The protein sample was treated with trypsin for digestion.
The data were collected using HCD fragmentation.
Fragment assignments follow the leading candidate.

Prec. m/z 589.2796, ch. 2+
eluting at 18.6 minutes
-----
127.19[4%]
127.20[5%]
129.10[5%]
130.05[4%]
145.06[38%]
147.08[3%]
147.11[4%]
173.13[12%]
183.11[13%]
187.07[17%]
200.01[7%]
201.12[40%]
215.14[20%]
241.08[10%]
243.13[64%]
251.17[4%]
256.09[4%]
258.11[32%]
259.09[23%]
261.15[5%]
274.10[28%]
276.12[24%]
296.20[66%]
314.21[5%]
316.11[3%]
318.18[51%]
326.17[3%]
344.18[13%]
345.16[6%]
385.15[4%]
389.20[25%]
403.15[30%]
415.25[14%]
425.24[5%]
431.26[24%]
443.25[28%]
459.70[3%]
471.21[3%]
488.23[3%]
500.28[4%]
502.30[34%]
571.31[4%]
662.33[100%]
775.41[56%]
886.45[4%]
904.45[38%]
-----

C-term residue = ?
Lysine, written K.

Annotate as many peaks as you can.
147.11,y1
261.15,y3
318.18,y4
431.26,y5
502.30,y6
662.33,y7
775.41,y8
904.45,y9
145.06,b2
274.10,b3
403.15,b4
129.10,y1-H2O
886.45,y9-H2O
256.09,b3-H2O
187.07,int. GE
215.14,int. EI-CO
241.08,int. EE-H2O
243.13,int. EI
259.09,int. EE
316.11,int. GEE
345.16,int. IC(+57.02)A

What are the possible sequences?
SGEEIC(+57.02)ALGGGK
Conf.: firm

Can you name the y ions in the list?
y1, y3, y4, y5, y6, y7, y8 and y9.

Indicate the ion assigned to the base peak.
That's y7 at m/z 662.33, in other words the last 7 residues (CALGGGK), charge 1+.